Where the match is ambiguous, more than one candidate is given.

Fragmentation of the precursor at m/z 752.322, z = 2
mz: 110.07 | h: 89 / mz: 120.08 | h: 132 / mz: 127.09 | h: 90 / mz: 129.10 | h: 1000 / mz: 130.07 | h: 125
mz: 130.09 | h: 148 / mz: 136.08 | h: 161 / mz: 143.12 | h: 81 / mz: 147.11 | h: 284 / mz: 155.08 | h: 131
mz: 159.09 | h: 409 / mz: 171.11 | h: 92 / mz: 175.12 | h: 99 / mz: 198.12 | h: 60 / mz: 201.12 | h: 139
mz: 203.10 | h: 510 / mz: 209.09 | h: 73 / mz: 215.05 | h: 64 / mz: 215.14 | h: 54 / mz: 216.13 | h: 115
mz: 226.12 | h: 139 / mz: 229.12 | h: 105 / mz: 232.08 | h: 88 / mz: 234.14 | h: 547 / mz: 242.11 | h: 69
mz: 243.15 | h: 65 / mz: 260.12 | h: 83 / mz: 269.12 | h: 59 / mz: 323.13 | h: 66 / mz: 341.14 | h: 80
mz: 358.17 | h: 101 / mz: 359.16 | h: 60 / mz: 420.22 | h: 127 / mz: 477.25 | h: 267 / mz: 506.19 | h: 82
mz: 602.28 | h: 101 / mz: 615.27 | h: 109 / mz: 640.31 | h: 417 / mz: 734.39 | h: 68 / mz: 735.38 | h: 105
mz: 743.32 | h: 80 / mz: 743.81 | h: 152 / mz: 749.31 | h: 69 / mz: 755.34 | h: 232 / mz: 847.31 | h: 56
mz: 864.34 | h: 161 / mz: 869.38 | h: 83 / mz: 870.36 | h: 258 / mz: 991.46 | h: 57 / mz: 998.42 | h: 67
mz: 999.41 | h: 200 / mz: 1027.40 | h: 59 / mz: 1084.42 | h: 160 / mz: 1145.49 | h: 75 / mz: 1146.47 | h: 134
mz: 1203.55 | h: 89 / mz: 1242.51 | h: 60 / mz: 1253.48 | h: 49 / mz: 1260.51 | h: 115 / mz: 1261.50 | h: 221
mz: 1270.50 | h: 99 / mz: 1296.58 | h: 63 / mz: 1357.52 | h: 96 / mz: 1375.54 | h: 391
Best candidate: KNDFEN[Deamidated]DYGWSK, 98%
Mods: deamidation on N6
Intensity explained: 68%
Bond coverage: 11 of 11
Neutral mass: 1502.629 Da
Fragment matches:
mz: 110.07 | h: 89 | label: none / mz: 120.08 | h: 132 | label: immonium F / mz: 127.09 | h: 90 | label: none / mz: 129.10 | h: 1000 | label: y1-18 / mz: 130.07 | h: 125 | label: none
mz: 130.09 | h: 148 | label: y1-17 / mz: 136.08 | h: 161 | label: immonium Y / mz: 143.12 | h: 81 | label: none / mz: 147.11 | h: 284 | label: y1 / mz: 155.08 | h: 131 | label: none
mz: 159.09 | h: 409 | label: immonium W / mz: 171.11 | h: 92 | label: none / mz: 175.12 | h: 99 | label: none / mz: 198.12 | h: 60 | label: none / mz: 201.12 | h: 139 | label: none
mz: 203.10 | h: 510 | label: none / mz: 209.09 | h: 73 | label: none / mz: 215.05 | h: 64 | label: none / mz: 215.14 | h: 54 | label: none / mz: 216.13 | h: 115 | label: y2-18
mz: 226.12 | h: 139 | label: b2-17 / mz: 229.12 | h: 105 | label: none / mz: 232.08 | h: 88 | label: none / mz: 234.14 | h: 547 | label: y2 / mz: 242.11 | h: 69 | label: none
mz: 243.15 | h: 65 | label: b2 / mz: 260.12 | h: 83 | label: none / mz: 269.12 | h: 59 | label: none / mz: 323.13 | h: 66 | label: none / mz: 341.14 | h: 80 | label: b3-17
mz: 358.17 | h: 101 | label: b3 / mz: 359.16 | h: 60 | label: none / mz: 420.22 | h: 127 | label: y3 / mz: 477.25 | h: 267 | label: y4 / mz: 506.19 | h: 82 | label: int. NDFE
mz: 602.28 | h: 101 | label: none / mz: 615.27 | h: 109 | label: none / mz: 640.31 | h: 417 | label: y5 / mz: 734.39 | h: 68 | label: none / mz: 735.38 | h: 105 | label: none
mz: 743.32 | h: 80 | label: p-18^2 / mz: 743.81 | h: 152 | label: p-17^2 / mz: 749.31 | h: 69 | label: b6 / mz: 755.34 | h: 232 | label: y6 / mz: 847.31 | h: 56 | label: b7-17
mz: 864.34 | h: 161 | label: b7 / mz: 869.38 | h: 83 | label: none / mz: 870.36 | h: 258 | label: y7 / mz: 991.46 | h: 57 | label: none / mz: 998.42 | h: 67 | label: none
mz: 999.41 | h: 200 | label: y8 / mz: 1027.40 | h: 59 | label: b8 / mz: 1084.42 | h: 160 | label: b9 / mz: 1145.49 | h: 75 | label: none / mz: 1146.47 | h: 134 | label: y9
mz: 1203.55 | h: 89 | label: none / mz: 1242.51 | h: 60 | label: a10 / mz: 1253.48 | h: 49 | label: b10-17 / mz: 1260.51 | h: 115 | label: none / mz: 1261.50 | h: 221 | label: y10
mz: 1270.50 | h: 99 | label: b10 / mz: 1296.58 | h: 63 | label: none / mz: 1357.52 | h: 96 | label: b11 / mz: 1375.54 | h: 391 | label: y11

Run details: The sample: organism: Brassica napus; material: rapeseed protein isolate; extract: alkaline extraction, acid precipitation, soluble at pH 7.2, ultrafiltration 3 kDa. Enzyme: trypsin. The peptide ions were fragmented by HCD; the mass spectrometer was Orbitrap Exploris 480.